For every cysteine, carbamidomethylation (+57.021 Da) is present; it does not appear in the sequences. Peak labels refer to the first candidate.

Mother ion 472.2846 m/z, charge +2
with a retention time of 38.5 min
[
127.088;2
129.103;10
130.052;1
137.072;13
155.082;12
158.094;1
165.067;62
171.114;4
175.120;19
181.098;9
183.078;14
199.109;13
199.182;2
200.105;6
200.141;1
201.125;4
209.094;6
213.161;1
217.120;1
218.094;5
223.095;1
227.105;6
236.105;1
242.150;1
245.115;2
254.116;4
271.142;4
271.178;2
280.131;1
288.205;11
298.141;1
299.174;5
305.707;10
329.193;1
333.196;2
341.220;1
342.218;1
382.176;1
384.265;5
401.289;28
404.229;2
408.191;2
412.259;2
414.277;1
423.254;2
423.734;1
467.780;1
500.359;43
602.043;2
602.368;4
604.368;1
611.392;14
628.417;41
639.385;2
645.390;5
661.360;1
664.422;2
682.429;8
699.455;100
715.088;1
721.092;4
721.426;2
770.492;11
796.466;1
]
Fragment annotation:
y1 175.12
y2 288.21
y3 401.29
y4 500.36
y5 628.42
y6 699.46
b2 245.12
y1-NH3 158.09
y2-NH3 271.18
y3-NH3 384.27
y5-NH3 611.39
y6-NH3 682.43
b2-H2O 227.11
b3-H2O 298.14
a2 217.12
AQ internal 200.11
VL internal 213.16
AQV internal 299.17
QVL internal 341.22
AQVL internal 412.26
Peptide candidates:
- (+42.01)-TTAQVLIR: 99%
Formula: C41H74N12O13
Error: +5.1 ppm
Order not shown by the fragments: T1-T2

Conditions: Origin (species): Homo sapiens. Proteins were subjected to digestion with trypsin. Note that fragmentation was by HCD.